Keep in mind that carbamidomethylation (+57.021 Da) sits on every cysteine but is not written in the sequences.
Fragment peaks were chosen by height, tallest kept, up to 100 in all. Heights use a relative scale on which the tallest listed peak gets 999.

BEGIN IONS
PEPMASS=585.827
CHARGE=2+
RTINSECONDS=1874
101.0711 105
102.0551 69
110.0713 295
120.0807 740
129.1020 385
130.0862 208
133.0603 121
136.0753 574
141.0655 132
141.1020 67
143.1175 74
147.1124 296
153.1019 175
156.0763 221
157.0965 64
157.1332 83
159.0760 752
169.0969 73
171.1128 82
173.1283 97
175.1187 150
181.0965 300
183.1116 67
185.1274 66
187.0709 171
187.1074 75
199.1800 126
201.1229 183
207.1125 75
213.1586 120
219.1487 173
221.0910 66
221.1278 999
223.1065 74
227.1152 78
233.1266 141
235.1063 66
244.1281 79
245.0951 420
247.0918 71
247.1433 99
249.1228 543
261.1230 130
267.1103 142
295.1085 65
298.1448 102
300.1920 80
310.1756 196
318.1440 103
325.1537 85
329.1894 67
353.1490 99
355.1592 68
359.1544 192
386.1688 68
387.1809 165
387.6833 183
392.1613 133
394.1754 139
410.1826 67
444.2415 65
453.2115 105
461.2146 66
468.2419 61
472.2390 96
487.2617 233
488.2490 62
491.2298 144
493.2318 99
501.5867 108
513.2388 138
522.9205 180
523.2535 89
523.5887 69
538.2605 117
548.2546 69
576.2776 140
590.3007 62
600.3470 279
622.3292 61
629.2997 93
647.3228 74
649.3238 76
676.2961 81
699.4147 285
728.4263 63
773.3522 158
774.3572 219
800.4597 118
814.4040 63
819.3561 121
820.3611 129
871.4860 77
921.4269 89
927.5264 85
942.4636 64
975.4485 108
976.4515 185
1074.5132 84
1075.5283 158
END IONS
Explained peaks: 175.1187 y1 | 329.1894 y3 | 487.2617 y5 | 600.3470 y6 | 699.4147 y7 | 927.5264 y9 | 244.1281 b3 | 359.1544 b4 | 472.2390 b5 | 444.2415 a5
Best hit: SGVDIVIGTPGR (90%)
Modified residues: none; Calculated mass: 1169.6404 Da; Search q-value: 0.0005; Neutral mass: 1169.639 Da
Looks chimeric with: DAPM[Oxidation]FVVGVNEHEYK, 3+, precursor 584.28. Ions: 147.1124 y1 | 187.0709 b2 | 310.1756 y2 | 576.2776 y4 | 819.3561 y6 | 975.4485 y8 | 1074.5132 y9

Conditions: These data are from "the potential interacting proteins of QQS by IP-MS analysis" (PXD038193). Species: Arabidopsis thaliana. Anthers at flower stages 12-15 were collected; proteins were immunoprecipitated via the FLAG or GFP tag and analysed by LC-MS/MS on an LTQ instrument. Sample details: material: anthers; time: flower stage 12-15; genotype: QQS overexpression (35S:QQS-Flag); extract: anti-FLAG immunoprecipitation. The enzyme used for digestion was trypsin. Fragmentation was carried out by HCD, with LTQ as the instrument.